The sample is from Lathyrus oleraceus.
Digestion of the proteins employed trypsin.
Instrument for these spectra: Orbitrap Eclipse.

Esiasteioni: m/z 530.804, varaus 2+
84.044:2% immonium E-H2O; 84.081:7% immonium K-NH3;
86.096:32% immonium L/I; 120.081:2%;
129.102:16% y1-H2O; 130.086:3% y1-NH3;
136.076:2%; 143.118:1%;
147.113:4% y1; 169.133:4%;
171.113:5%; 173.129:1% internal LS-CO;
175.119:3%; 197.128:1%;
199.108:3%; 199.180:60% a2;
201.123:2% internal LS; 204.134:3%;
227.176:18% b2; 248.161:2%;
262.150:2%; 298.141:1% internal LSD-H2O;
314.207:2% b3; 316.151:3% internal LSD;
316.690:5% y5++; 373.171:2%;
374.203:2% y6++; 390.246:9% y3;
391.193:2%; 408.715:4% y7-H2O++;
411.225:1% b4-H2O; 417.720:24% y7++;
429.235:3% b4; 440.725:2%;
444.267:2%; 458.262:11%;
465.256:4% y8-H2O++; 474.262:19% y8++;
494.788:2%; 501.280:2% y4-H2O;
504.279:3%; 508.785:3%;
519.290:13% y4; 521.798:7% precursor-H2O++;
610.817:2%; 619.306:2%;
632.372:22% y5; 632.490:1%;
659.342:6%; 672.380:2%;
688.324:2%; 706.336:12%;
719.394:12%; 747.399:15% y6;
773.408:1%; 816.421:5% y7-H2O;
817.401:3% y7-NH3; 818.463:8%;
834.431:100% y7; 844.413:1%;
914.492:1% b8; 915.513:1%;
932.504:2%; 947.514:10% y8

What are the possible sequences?
1. LLSDLESRK	firm

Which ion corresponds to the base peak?
mz=834.431; ion=y7; description=the last 7 residues (SDLESRK), charge 1+

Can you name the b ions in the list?
b2, b3, b4 and b8.

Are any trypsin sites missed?
Yes; the enzyme missed 1, after R8.

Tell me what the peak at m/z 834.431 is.
That peak, m/z 834.431, is y7: the last 7 residues (SDLESRK), charge 1+.